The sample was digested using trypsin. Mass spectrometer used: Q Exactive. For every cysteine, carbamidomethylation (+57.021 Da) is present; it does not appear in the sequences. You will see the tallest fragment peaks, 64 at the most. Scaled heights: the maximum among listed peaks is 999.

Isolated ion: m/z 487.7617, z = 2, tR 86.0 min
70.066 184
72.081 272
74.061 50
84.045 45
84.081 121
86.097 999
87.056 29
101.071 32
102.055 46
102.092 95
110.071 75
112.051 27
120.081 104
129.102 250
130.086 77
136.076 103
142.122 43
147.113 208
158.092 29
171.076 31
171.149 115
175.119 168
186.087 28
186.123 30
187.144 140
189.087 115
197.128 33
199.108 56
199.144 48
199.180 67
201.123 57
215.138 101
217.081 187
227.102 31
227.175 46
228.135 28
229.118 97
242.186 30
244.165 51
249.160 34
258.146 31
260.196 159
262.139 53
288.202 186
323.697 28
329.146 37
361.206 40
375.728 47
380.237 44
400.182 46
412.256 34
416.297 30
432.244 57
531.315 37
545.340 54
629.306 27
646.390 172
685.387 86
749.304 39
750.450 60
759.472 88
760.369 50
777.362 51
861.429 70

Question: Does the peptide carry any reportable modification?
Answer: No, none to report.

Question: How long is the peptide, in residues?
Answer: Length: 9 residues.

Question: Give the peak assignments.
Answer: y1 = 147.113, y2 = 262.139, y3 = 361.206, y4 = 432.244, y5 = 531.315, y8 = 861.429, b2 = 215.138, y1-18 = 129.102, y1-17 = 130.086, y6-17 = 629.306, b2-18 = 197.128, a2 = 187.144, internal NDV = 329.146, internal NDVA = 400.182, imm(V) = 72.081, imm(T) = 74.061, imm(K-17) = 84.081, imm(L/I) = 86.097, imm(N) = 87.056

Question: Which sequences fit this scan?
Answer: ITNDVAVDK
Estimated probability: 99%
Could also be: none
Probable second peptide in the scan: SEITELKR, charge 2, m/z 488.28; its peaks: y1 = 175.119, b2 = 217.081, y3 = 416.297, y4 = 545.340, y5 = 646.390, y6 = 759.472